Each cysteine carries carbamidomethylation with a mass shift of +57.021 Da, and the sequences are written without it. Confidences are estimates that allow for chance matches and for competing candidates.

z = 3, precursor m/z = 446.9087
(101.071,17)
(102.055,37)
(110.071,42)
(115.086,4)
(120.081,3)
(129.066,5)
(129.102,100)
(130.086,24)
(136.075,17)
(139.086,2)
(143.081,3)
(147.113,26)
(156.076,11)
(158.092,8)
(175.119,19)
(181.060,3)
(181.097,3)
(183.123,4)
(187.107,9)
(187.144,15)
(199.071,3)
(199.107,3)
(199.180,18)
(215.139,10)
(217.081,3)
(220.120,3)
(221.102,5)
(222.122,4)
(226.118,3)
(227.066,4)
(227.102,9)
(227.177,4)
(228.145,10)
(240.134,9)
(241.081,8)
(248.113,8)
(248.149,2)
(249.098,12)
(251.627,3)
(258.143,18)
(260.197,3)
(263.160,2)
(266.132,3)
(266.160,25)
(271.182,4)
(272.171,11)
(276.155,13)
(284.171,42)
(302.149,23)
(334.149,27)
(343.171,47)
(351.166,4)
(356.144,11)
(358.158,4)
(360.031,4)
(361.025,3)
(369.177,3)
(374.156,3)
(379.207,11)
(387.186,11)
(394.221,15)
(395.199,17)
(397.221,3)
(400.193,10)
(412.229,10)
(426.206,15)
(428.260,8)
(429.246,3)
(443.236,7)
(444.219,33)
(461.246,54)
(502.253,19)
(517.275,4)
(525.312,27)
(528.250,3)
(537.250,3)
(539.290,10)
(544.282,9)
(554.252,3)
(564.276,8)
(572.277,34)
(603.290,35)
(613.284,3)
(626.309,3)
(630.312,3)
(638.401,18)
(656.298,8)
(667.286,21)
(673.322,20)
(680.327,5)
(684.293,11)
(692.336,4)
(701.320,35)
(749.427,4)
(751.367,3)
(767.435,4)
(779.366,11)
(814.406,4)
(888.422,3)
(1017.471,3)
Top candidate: RADTQELLQHK (0.99)
Chemical formula: C56H95N19O19
Calculated mass: 1337.7052 Da
Mass error: -0.7 ppm
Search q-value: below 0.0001
Observed mass: 1337.704 Da
Stretches of unproven order: R1-A2
Marked peaks:
* 101.071 = imm. Q
* 102.055 = imm. E
* 110.071 = imm. H
* 129.102 = y1-H2O
* 130.086 = y1-NH3
* 147.113 = y1
* 228.145 = b2
* 263.160 = y4^2
* 266.160 = y2-H2O
* 284.171 = y2
* 343.171 = b3
* 351.166 = b6^2
* 379.207 = int. LQH
* 394.221 = y3-H2O
* 395.199 = y3-NH3
* 412.229 = y3
* 426.206 = b4-H2O
* 444.219 = b4
* 525.312 = y4
* 544.282 = a5
* 572.277 = b5
* 638.401 = y5
* 673.322 = a6
* 684.293 = b6-NH3
* 701.320 = b6
* 749.427 = y6-H2O
* 767.435 = y6
* 814.406 = b7

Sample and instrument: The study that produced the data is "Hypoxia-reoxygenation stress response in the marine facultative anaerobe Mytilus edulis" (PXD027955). Species of origin: Mytilus edulis. Experimental condition: material: digestive gland mitochondria; extract: phosphoprotein enrichment; treatment: hypoxia-reoxygenation (10 min anoxia, 15 min reoxygenation). Protein cleavage by trypsin. MS used: Q Exactive.